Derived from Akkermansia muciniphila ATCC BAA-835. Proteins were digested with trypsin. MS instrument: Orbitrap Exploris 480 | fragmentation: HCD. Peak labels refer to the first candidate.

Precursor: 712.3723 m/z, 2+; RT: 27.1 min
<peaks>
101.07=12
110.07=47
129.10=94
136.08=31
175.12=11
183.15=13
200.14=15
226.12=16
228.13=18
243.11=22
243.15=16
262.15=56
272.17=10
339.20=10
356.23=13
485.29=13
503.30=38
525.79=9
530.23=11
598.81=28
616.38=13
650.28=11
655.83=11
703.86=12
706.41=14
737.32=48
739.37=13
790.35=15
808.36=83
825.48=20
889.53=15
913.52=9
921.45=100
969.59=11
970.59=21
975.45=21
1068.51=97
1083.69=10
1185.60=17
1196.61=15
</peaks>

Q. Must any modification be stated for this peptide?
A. No.

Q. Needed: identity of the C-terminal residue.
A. Arginine (R)

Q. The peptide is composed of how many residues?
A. The peptide has 13 residues.

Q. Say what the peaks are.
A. 921.45 is y9, 1068.51 is y10, 808.36 is y8, 262.15 is y2, 737.32 is y7, 503.30 is b4, 598.81 is y11^2+, 228.13 is b2, 243.15 is int. NK, 1196.61 is y11, 200.14 is a2, 790.35 is y8-18, 485.29 is b4-18, 616.38 is b5, 356.23 is b3, 703.86 is precursor-17^2+, 655.83 is y12^2+, 175.12 is y1, 339.20 is b3-17

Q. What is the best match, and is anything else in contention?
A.
- INKFLASCGIDSR, confident